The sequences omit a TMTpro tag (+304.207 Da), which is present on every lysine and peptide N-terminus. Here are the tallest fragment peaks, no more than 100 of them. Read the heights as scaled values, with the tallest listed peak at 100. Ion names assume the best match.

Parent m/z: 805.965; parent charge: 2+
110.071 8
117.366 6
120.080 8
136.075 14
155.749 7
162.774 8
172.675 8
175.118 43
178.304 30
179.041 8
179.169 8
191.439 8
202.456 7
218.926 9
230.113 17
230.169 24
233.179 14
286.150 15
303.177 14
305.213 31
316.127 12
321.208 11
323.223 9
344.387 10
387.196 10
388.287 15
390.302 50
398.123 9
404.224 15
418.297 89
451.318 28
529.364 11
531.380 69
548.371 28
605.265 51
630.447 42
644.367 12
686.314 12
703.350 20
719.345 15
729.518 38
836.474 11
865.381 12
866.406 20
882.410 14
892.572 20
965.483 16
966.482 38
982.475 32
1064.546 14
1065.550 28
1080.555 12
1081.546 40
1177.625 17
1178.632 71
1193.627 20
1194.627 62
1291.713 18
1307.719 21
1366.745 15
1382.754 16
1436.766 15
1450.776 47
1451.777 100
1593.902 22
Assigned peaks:
175.118	y1
303.177	y2
404.224	y3
719.345	y5
882.410	y6
1193.627	y9
418.297	b1
531.380	b2
630.447	b3
729.518	b4
892.572	b5
286.150	y2-NH3
387.196	y3-NH3
605.265	y4-NH3
865.381	y6-NH3
390.302	a1
136.075	imm. Y
305.213	tag ion
Top candidate: LLVVYPW(diox)TQR 0.90
Modifications: dioxidation on W7
Elemental formula: C70[13C]7H120N16[15N]2O19
Explained intensity: 37%
Bonds covered: 8 of 9
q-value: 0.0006
Order taken from the database: P6-W7

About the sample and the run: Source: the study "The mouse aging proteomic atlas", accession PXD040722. The sample analysed here came from Mus musculus. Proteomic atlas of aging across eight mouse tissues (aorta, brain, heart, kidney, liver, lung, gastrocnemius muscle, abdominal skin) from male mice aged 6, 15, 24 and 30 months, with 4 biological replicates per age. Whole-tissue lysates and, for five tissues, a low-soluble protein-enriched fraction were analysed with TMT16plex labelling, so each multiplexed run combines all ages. Digestion was done with trypsin. Data acquired on Orbitrap Fusion Lumos.